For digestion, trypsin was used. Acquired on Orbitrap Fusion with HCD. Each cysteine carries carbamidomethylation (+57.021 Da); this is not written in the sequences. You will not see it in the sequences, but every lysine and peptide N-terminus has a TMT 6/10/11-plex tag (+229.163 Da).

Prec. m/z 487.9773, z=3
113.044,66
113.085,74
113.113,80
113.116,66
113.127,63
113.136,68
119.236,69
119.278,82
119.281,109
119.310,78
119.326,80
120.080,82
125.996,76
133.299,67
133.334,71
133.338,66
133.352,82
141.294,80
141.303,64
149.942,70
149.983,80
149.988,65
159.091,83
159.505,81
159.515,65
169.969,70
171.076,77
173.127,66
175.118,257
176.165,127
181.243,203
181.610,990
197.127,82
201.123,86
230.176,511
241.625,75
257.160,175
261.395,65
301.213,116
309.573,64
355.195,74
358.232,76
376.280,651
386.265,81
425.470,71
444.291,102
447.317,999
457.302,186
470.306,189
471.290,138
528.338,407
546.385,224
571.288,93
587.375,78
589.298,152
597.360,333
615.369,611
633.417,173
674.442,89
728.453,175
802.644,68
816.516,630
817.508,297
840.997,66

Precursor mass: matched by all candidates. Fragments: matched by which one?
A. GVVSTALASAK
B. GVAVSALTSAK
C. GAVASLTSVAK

The answer is C.

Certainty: confident
Fragment assignments:
  358.232 b2
  376.280 y1
  447.317 y2
  457.302 b3
  528.338 b4
  546.385 y3
  587.375 a5
  597.360 b5-H2O
  615.369 b5
  633.417 y4
  728.453 b6